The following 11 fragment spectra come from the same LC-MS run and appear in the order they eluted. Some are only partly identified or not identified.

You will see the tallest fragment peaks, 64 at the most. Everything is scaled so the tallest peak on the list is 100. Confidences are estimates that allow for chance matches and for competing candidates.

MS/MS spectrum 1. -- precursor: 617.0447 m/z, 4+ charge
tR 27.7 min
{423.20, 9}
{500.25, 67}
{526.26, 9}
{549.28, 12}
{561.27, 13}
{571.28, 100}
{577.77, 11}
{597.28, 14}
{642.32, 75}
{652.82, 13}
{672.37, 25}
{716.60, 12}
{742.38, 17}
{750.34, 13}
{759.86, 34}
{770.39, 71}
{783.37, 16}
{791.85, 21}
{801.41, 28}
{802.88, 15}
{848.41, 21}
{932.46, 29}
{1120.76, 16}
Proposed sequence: RVEDAAQLM(ox)DQM(ox)IMEGQKPDK (prob. 80%)
Measured neutral mass: 2464.150 Da
Assignments:
{423.20, 9} unassigned
{500.25, 67} b4
{526.26, 9} unassigned
{549.28, 12} unassigned
{561.27, 13} unassigned
{571.28, 100} b5
{577.77, 11} unassigned
{597.28, 14} unassigned
{642.32, 75} b6
{652.82, 13} unassigned
{672.37, 25} y6
{716.60, 12} unassigned
{742.38, 17} a7
{750.34, 13} unassigned
{759.86, 34} y13-CH4SO++
{770.39, 71} b7
{783.37, 16} unassigned
{791.85, 21} y13++
{801.41, 28} y7
{802.88, 15} unassigned
{848.41, 21} y14++
{932.46, 29} y8
{1120.76, 16} unassigned

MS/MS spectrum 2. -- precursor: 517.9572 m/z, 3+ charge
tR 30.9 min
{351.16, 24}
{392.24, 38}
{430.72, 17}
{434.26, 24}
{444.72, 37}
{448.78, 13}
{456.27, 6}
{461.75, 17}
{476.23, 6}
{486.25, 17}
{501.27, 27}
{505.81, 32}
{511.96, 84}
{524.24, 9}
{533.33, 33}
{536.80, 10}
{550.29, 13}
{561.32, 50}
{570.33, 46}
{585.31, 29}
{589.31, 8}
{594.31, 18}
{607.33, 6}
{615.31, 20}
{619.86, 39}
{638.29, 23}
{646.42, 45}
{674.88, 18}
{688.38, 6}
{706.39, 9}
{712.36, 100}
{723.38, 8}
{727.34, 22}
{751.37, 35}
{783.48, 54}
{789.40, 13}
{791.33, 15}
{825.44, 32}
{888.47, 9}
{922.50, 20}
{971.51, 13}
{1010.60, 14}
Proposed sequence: QGQVENLHLVSLSK (prob. 99%)
Modifications: none
Theoretical neutral mass: 1550.8417 Da
Explained intensity: 60%
Bonds covered: 9 of 13
Measured neutral mass: 1550.850 Da
Assignments:
{351.16, 24} unassigned
{392.24, 38} y7++
{430.72, 17} unassigned
{434.26, 24} y4
{444.72, 37} b8-H2O++
{448.78, 13} y8++
{456.27, 6} y12+++
{461.75, 17} unassigned
{476.23, 6} unassigned
{486.25, 17} unassigned
{501.27, 27} b9-H2O++
{505.81, 32} y9++
{511.96, 84} prec-H2O+++
{524.24, 9} unassigned
{533.33, 33} y5
{536.80, 10} unassigned
{550.29, 13} unassigned
{561.32, 50} y10-H2O++
{570.33, 46} y10++
{585.31, 29} unassigned
{589.31, 8} unassigned
{594.31, 18} b11-H2O++
{607.33, 6} unassigned
{615.31, 20} unassigned
{619.86, 39} y11++
{638.29, 23} b6-H2O
{646.42, 45} y6
{674.88, 18} y12-H2O++
{688.38, 6} unassigned
{706.39, 9} unassigned
{712.36, 100} unassigned
{723.38, 8} unassigned
{727.34, 22} unassigned
{751.37, 35} b7-H2O
{783.48, 54} y7
{789.40, 13} unassigned
{791.33, 15} unassigned
{825.44, 32} unassigned
{888.47, 9} unassigned
{922.50, 20} unassigned
{971.51, 13} unassigned
{1010.60, 14} y9

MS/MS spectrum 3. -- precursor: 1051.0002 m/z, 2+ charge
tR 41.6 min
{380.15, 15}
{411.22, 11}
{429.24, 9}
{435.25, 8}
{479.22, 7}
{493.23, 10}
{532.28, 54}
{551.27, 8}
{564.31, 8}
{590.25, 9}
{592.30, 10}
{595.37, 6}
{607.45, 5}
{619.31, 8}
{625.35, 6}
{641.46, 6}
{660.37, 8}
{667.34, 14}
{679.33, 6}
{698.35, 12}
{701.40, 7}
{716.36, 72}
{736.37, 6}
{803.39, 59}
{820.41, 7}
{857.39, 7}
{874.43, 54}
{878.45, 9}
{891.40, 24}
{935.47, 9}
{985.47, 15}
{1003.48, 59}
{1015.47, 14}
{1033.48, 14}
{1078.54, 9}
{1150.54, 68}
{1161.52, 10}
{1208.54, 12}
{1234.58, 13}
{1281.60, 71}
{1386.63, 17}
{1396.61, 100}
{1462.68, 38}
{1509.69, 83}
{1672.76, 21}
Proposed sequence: VLSEYLDMFEASPSPNSSK (prob. 99%)
Modifications: none
Theoretical neutral mass: 2099.9721 Da
Explained intensity: 73%
Bonds covered: 11 of 18
Measured neutral mass: 2099.986 Da
Assignments:
{380.15, 15} int SEY
{411.22, 11} b4-H2O
{429.24, 9} b4
{435.25, 8} unassigned
{479.22, 7} unassigned
{493.23, 10} y10-H2O++
{532.28, 54} y5
{551.27, 8} unassigned
{564.31, 8} unassigned
{590.25, 9} unassigned
{592.30, 10} b5
{595.37, 6} unassigned
{607.45, 5} unassigned
{619.31, 8} y6
{625.35, 6} unassigned
{641.46, 6} unassigned
{660.37, 8} unassigned
{667.34, 14} unassigned
{679.33, 6} unassigned
{698.35, 12} y7-H2O
{701.40, 7} unassigned
{716.36, 72} y7
{736.37, 6} unassigned
{803.39, 59} y8
{820.41, 7} b7
{857.39, 7} y9-NH3
{874.43, 54} y9
{878.45, 9} unassigned
{891.40, 24} unassigned
{935.47, 9} unassigned
{985.47, 15} y10-H2O
{1003.48, 59} y10
{1015.47, 14} unassigned
{1033.48, 14} unassigned
{1078.54, 9} unassigned
{1150.54, 68} y11
{1161.52, 10} unassigned
{1208.54, 12} unassigned
{1234.58, 13} unassigned
{1281.60, 71} y12
{1386.63, 17} unassigned
{1396.61, 100} y13
{1462.68, 38} unassigned
{1509.69, 83} y14
{1672.76, 21} y15

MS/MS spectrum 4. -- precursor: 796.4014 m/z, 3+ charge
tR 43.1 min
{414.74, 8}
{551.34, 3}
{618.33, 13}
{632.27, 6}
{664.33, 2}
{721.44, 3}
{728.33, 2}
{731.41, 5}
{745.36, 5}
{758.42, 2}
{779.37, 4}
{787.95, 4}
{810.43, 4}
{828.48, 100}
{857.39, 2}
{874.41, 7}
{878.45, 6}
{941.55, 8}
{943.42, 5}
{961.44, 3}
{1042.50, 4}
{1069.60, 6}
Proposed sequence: NAM(ox)EGLLESVEEQIPIGSAEVR (prob. 90%)
Modifications: oxidation on M3
Theoretical neutral mass: 2386.1686 Da
Explained intensity: 89%
Bonds covered: 9 of 21
Measured neutral mass: 2386.182 Da
Assignments:
{414.74, 8} y8++
{551.34, 3} unassigned
{618.33, 13} y6
{632.27, 6} b6
{664.33, 2} unassigned
{721.44, 3} unassigned
{728.33, 2} b7-NH3
{731.41, 5} y7
{745.36, 5} b7
{758.42, 2} unassigned
{779.37, 4} unassigned
{787.95, 4} unassigned
{810.43, 4} unassigned
{828.48, 100} y8
{857.39, 2} b8-NH3
{874.41, 7} b8
{878.45, 6} y16++
{941.55, 8} y9
{943.42, 5} b9-H2O
{961.44, 3} b9
{1042.50, 4} b10-H2O
{1069.60, 6} y10

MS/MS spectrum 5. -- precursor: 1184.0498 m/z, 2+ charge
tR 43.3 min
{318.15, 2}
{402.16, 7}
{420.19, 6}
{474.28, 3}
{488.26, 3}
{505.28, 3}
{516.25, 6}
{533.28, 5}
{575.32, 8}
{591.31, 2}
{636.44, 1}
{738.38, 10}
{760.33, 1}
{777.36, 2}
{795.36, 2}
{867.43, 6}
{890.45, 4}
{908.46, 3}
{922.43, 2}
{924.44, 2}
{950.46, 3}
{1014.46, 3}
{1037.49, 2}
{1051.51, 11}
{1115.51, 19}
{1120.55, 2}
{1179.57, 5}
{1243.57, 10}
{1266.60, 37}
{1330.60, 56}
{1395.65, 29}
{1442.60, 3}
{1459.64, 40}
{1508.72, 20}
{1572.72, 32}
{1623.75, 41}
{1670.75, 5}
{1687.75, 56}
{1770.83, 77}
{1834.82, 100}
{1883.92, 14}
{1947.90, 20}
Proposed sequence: GFSQIFDLESQTM(ox)EYTEAVR (prob. 99%)
Modifications: oxidation on M13
Theoretical neutral mass: 2366.0736 Da
Explained intensity: 91%
Bonds covered: 13 of 19
Measured neutral mass: 2366.085 Da
Assignments:
{318.15, 2} unassigned
{402.16, 7} unassigned
{420.19, 6} b4
{474.28, 3} y4
{488.26, 3} unassigned
{505.28, 3} a5
{516.25, 6} b5-NH3
{533.28, 5} b5
{575.32, 8} y5
{591.31, 2} unassigned
{636.44, 1} unassigned
{738.38, 10} y6
{760.33, 1} unassigned
{777.36, 2} b7-H2O
{795.36, 2} b7
{867.43, 6} y7
{890.45, 4} b8-H2O
{908.46, 3} b8
{922.43, 2} unassigned
{924.44, 2} unassigned
{950.46, 3} unassigned
{1014.46, 3} y8
{1037.49, 2} b9
{1051.51, 11} y9-CH4SO
{1115.51, 19} y9
{1120.55, 2} unassigned
{1179.57, 5} y10-CH4SO
{1243.57, 10} y10
{1266.60, 37} y11-CH4SO
{1330.60, 56} y11
{1395.65, 29} y12-CH4SO
{1442.60, 3} y12-NH3
{1459.64, 40} y12
{1508.72, 20} unassigned
{1572.72, 32} y13
{1623.75, 41} y14-CH4SO
{1670.75, 5} y14-NH3
{1687.75, 56} y14
{1770.83, 77} y15-CH4SO
{1834.82, 100} y15
{1883.92, 14} unassigned
{1947.90, 20} y16

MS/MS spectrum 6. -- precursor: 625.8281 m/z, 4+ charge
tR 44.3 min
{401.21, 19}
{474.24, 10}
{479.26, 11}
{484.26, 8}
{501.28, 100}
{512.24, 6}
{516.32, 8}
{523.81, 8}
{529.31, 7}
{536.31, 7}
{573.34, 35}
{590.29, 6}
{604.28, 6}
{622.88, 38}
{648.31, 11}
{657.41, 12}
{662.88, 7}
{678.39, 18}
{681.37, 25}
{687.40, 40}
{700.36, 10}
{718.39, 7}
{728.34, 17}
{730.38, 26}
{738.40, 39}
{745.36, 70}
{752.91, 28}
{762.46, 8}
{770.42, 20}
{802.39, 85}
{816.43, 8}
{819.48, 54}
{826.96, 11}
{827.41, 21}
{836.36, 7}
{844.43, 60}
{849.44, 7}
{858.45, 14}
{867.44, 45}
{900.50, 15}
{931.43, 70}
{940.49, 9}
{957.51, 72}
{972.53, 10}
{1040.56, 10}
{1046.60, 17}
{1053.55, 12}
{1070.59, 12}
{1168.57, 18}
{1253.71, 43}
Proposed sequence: VLNM(ox)VDGVLLVVDSVEGPM(ox)PQTR (prob. 90%)
Modifications: oxidation on M4 and oxidation on M19
Theoretical neutral mass: 2499.2713 Da
Explained intensity: 54%
Bonds covered: 9 of 22
Measured neutral mass: 2499.283 Da
Assignments:
{401.21, 19} unassigned
{474.24, 10} b4
{479.26, 11} unassigned
{484.26, 8} y4-NH3
{501.28, 100} y4
{512.24, 6} unassigned
{516.32, 8} unassigned
{523.81, 8} unassigned
{529.31, 7} unassigned
{536.31, 7} unassigned
{573.34, 35} unassigned
{590.29, 6} unassigned
{604.28, 6} unassigned
{622.88, 38} unassigned
{648.31, 11} y5
{657.41, 12} unassigned
{662.88, 7} unassigned
{678.39, 18} unassigned
{681.37, 25} y6-CH4SO
{687.40, 40} unassigned
{700.36, 10} unassigned
{718.39, 7} unassigned
{728.34, 17} b7-NH3
{730.38, 26} unassigned
{738.40, 39} unassigned
{745.36, 70} b7
{752.91, 28} unassigned
{762.46, 8} unassigned
{770.42, 20} unassigned
{802.39, 85} y7
{816.43, 8} a8
{819.48, 54} unassigned
{826.96, 11} unassigned
{827.41, 21} b8-NH3
{836.36, 7} unassigned
{844.43, 60} b8
{849.44, 7} unassigned
{858.45, 14} unassigned
{867.44, 45} y8-CH4SO
{900.50, 15} unassigned
{931.43, 70} y8
{940.49, 9} b9-NH3
{957.51, 72} b9
{972.53, 10} unassigned
{1040.56, 10} unassigned
{1046.60, 17} unassigned
{1053.55, 12} b10-NH3
{1070.59, 12} b10
{1168.57, 18} y11-CH4SO
{1253.71, 43} unassigned

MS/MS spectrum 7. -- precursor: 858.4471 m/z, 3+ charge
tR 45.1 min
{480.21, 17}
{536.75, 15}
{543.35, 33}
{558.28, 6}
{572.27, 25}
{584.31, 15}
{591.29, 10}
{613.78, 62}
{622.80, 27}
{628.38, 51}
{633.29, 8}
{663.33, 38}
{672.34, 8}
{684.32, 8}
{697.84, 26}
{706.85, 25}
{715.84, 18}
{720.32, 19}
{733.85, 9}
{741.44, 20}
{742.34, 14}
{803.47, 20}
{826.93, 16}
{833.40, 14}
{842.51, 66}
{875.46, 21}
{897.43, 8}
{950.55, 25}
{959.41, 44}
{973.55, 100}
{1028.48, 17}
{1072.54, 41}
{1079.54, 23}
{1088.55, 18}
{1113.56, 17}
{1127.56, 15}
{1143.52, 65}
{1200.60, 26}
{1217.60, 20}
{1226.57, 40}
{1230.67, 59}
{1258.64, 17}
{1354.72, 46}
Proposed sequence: GVM(ox)M(ox)THGNVLATVSAVMTIVPDLGK (prob. 90%)
Modifications: oxidation on M3 and oxidation on M4
Theoretical neutral mass: 2572.3063 Da
Explained intensity: 64%
Bonds covered: 11 of 24
Measured neutral mass: 2572.319 Da
Assignments:
{480.21, 17} b9++
{536.75, 15} b10++
{543.35, 33} unassigned
{558.28, 6} unassigned
{572.27, 25} b11++
{584.31, 15} unassigned
{591.29, 10} unassigned
{613.78, 62} b12-H2O++
{622.80, 27} b12++
{628.38, 51} y6
{633.29, 8} unassigned
{663.33, 38} b13-H2O++
{672.34, 8} b13++
{684.32, 8} unassigned
{697.84, 26} unassigned
{706.85, 25} b14-H2O++
{715.84, 18} b14++
{720.32, 19} unassigned
{733.85, 9} unassigned
{741.44, 20} y7
{742.34, 14} unassigned
{803.47, 20} unassigned
{826.93, 16} unassigned
{833.40, 14} unassigned
{842.51, 66} y8
{875.46, 21} unassigned
{897.43, 8} unassigned
{950.55, 25} unassigned
{959.41, 44} b9
{973.55, 100} y9
{1028.48, 17} unassigned
{1072.54, 41} unassigned
{1079.54, 23} b11-CH4SO
{1088.55, 18} unassigned
{1113.56, 17} unassigned
{1127.56, 15} unassigned
{1143.52, 65} b11
{1200.60, 26} y23-NH3++
{1217.60, 20} unassigned
{1226.57, 40} b12-H2O
{1230.67, 59} y12
{1258.64, 17} y24++
{1354.72, 46} unassigned
Looks chimeric with: SINPDEAVAYGAAVQAAILSGEGNEK/3 at m/z 858.77, with 633.29: y6; 720.32: y7; 833.40: y8; 897.43: b9

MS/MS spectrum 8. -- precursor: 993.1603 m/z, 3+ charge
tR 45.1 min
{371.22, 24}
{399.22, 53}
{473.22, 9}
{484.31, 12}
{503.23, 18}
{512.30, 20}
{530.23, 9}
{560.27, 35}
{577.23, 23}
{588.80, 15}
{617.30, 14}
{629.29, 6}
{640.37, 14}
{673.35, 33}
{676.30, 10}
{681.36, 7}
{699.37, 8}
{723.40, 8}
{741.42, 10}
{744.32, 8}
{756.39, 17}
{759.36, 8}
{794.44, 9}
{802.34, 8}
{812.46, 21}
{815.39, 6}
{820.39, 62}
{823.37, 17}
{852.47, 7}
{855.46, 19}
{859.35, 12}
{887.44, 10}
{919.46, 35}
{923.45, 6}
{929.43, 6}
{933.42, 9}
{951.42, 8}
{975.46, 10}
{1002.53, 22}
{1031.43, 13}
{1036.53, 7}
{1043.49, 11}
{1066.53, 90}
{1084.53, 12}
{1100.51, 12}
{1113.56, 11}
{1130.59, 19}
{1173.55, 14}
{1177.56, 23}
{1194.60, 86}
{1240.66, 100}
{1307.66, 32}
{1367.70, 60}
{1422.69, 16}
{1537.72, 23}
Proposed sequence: GIDLIQTAGPDLM(ox)VDDIQFVM(ox)LGSGDPK (prob. 90%)
Modifications: oxidation on M13 and oxidation on M21
Theoretical neutral mass: 2976.4460 Da
Explained intensity: 53%
Bonds covered: 13 of 27
Measured neutral mass: 2976.459 Da
Assignments:
{371.22, 24} unassigned
{399.22, 53} unassigned
{473.22, 9} unassigned
{484.31, 12} unassigned
{503.23, 18} unassigned
{512.30, 20} b5
{530.23, 9} unassigned
{560.27, 35} y6
{577.23, 23} unassigned
{588.80, 15} y11-H2O++
{617.30, 14} unassigned
{629.29, 6} unassigned
{640.37, 14} b6
{673.35, 33} y7
{676.30, 10} unassigned
{681.36, 7} unassigned
{699.37, 8} unassigned
{723.40, 8} b7-H2O
{741.42, 10} b7
{744.32, 8} unassigned
{756.39, 17} y8-CH4SO
{759.36, 8} unassigned
{794.44, 9} b8-H2O
{802.34, 8} unassigned
{812.46, 21} b8
{815.39, 6} unassigned
{820.39, 62} y8
{823.37, 17} unassigned
{852.47, 7} unassigned
{855.46, 19} y9-CH4SO
{859.35, 12} unassigned
{887.44, 10} unassigned
{919.46, 35} y9
{923.45, 6} unassigned
{929.43, 6} unassigned
{933.42, 9} unassigned
{951.42, 8} unassigned
{975.46, 10} unassigned
{1002.53, 22} y10-CH4SO
{1031.43, 13} unassigned
{1036.53, 7} unassigned
{1043.49, 11} unassigned
{1066.53, 90} y10
{1084.53, 12} unassigned
{1100.51, 12} unassigned
{1113.56, 11} unassigned
{1130.59, 19} y11-CH4SO
{1173.55, 14} unassigned
{1177.56, 23} y11-NH3
{1194.60, 86} y11
{1240.66, 100} unassigned
{1307.66, 32} y12
{1367.70, 60} unassigned
{1422.69, 16} y13
{1537.72, 23} y14

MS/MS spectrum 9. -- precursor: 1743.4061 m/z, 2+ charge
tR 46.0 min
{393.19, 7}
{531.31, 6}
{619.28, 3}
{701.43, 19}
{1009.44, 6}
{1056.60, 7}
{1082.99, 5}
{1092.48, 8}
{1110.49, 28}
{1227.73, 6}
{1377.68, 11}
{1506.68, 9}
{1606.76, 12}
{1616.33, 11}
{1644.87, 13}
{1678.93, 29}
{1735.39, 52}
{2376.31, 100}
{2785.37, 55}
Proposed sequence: TPGHPENFETPGIEVTTGPLGQGIANAVGLALAEK (prob. 90%)
Modifications: none
Theoretical neutral mass: 3484.7838 Da
Explained intensity: 71%
Bonds covered: 9 of 34
Measured neutral mass: 3484.798 Da
Assignments:
{393.19, 7} b4
{531.31, 6} y5
{619.28, 3} b6
{701.43, 19} y7
{1009.44, 6} b9
{1056.60, 7} y11
{1082.99, 5} unassigned
{1092.48, 8} b10-H2O
{1110.49, 28} b10
{1227.73, 6} unassigned
{1377.68, 11} unassigned
{1506.68, 9} b14
{1606.76, 12} unassigned
{1616.33, 11} unassigned
{1644.87, 13} unassigned
{1678.93, 29} y18
{1735.39, 52} unassigned
{2376.31, 100} y25
{2785.37, 55} b28

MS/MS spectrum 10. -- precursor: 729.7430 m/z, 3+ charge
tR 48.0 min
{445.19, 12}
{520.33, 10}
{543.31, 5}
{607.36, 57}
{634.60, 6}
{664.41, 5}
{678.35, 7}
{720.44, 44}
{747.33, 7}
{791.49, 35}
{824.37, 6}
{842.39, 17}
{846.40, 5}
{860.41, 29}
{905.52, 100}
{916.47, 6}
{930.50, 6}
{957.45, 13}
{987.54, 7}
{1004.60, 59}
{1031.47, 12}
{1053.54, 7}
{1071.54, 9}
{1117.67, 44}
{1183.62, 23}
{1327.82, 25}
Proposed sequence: LSDELSSQPLLVNAISFVVR (prob. 99%)
Modifications: none
Theoretical neutral mass: 2186.1947 Da
Explained intensity: 85%
Bonds covered: 10 of 19
Measured neutral mass: 2186.207 Da
Assignments:
{445.19, 12} b4
{520.33, 10} y4
{543.31, 5} unassigned
{607.36, 57} y5
{634.60, 6} unassigned
{664.41, 5} y12++
{678.35, 7} unassigned
{720.44, 44} y6
{747.33, 7} unassigned
{791.49, 35} y7
{824.37, 6} unassigned
{842.39, 17} b8-H2O
{846.40, 5} unassigned
{860.41, 29} b8
{905.52, 100} y8
{916.47, 6} unassigned
{930.50, 6} unassigned
{957.45, 13} b9
{987.54, 7} unassigned
{1004.60, 59} y9
{1031.47, 12} unassigned
{1053.54, 7} unassigned
{1071.54, 9} unassigned
{1117.67, 44} y10
{1183.62, 23} b11
{1327.82, 25} y12

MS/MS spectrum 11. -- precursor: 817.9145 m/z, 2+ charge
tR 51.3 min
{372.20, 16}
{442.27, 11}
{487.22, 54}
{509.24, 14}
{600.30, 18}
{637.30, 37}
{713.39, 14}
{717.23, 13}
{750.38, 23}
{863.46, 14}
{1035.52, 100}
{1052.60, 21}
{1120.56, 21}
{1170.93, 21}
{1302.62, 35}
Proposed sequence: (pyro)-QFIDIGDILGASGSMK (prob. 90%)
Modifications: cyclisation to pyroglutamate on the N-terminus
Theoretical neutral mass: 1633.8022 Da
Explained intensity: 60%
Bonds covered: 5 of 15
Measured neutral mass: 1633.814 Da
Assignments:
{372.20, 16} unassigned
{442.27, 11} unassigned
{487.22, 54} b4
{509.24, 14} y5
{600.30, 18} b5
{637.30, 37} y7
{713.39, 14} unassigned
{717.23, 13} unassigned
{750.38, 23} y8
{863.46, 14} unassigned
{1035.52, 100} y11
{1052.60, 21} unassigned
{1120.56, 21} unassigned
{1170.93, 21} unassigned
{1302.62, 35} unassigned

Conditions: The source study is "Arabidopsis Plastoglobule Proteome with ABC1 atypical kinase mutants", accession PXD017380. Origin (species): Arabidopsis thaliana. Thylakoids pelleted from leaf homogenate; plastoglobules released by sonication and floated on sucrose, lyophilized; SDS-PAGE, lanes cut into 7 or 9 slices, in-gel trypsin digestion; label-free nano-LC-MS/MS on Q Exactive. Conditions of this sample: strain: Col-0; time: 2.5 weeks growth; medium: soil, 16 hour photoperiod. Protein digestion was performed with trypsin. For these measurements the instrument was Q Exactive.